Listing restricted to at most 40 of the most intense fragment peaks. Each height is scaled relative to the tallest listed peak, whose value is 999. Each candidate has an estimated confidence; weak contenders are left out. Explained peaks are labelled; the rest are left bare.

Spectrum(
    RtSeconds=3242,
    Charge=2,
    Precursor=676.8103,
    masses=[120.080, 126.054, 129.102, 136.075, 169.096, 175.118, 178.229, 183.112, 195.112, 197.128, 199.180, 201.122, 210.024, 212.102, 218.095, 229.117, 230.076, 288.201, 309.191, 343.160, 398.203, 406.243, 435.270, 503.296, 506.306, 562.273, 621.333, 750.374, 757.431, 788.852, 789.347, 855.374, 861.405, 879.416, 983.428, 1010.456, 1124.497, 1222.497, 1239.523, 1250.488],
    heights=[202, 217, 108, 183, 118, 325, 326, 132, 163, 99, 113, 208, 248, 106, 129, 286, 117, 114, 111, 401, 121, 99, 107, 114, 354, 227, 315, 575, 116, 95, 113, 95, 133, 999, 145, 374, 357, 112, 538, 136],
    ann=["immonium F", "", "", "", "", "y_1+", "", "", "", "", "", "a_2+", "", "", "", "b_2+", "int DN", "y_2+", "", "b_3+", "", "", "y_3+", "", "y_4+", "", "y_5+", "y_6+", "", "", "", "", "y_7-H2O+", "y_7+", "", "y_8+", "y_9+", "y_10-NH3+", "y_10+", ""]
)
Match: IDNMEEDAFLR (99%)
Molecular formula: C57H89N15O21S; Theoretical neutral mass: 1351.6078 Da; Mass error: -1.3 ppm; Order taken from the database: none

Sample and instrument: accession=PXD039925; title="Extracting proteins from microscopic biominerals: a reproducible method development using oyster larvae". The material is from Magallana hongkongensis. Recorded for this sample: material: larval shell; time: larva. Digestion: trypsin. Acquisition: HCD on Orbitrap Fusion Lumos.